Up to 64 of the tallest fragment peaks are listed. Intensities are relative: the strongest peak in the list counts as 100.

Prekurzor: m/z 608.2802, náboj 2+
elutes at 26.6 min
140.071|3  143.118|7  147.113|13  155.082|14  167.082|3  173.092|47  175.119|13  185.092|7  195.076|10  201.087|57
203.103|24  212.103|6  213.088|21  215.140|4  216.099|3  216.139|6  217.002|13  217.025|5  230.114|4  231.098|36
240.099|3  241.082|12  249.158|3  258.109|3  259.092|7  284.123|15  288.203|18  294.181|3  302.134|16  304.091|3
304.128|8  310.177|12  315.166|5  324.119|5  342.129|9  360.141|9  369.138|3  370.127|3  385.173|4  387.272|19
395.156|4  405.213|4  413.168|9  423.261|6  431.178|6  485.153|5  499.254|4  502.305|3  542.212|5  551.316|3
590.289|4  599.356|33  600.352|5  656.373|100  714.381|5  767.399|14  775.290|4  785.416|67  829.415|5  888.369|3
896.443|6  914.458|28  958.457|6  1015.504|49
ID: QEEDYQLYK
Certainty: highly likely
Modifications: none | Formula: C54H78N12O20 | Bond coverage: 7 of 8 | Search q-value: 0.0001 | Protein: Retinoic acid receptor responder (Tazarotene induced) 1 (RARRES1, Q0P5D6) | Protein positions: 150-158 | Precursor neutral mass: 1214.546 Da | Residues the ladder does not order: Q1-E2
Ions assigned: 147.11 is y1+, 230.11 is a2+, 240.10 is b2-H2O+, 241.08 is b2-NH3+, 258.11 is b2+, 310.18 is y2+, 369.14 is b3-H2O+, 370.13 is b3-NH3+, 423.26 is y3+, 485.15 is b4-NH3+, 551.32 is y4+, 714.38 is y5+, 775.29 is b6-H2O+, 829.42 is y6+, 888.37 is b7-H2O+, 958.46 is y7+
Apparently also in the isolation window: AETEEGPDVLR (2+, m/z 608.30): 175.12 is y1+, 201.09 is b2+, 288.20 is y2+, 302.13 is b3+, 387.27 is y3+, 431.18 is b4+, 599.36 is y5+, 656.37 is y6+, 785.42 is y7+, 914.46 is y8+, 1015.50 is y9+

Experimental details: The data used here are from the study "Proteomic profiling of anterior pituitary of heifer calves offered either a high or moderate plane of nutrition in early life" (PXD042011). Organism of origin: Bos taurus. The study asks how an enhanced plane of nutrition in early life affects the anterior pituitary proteome of heifer calves. Calves were fed a high or moderate plane of nutrition from 3 to 21 weeks of age. Anterior pituitary tissue was then harvested for label-free proteomics. The sample: material: anterior pituitary; treatment: high plane of nutrition; time: 21 weeks of age. For digestion, trypsin was used. Instrument: Q Exactive HF (fragmentation by HCD).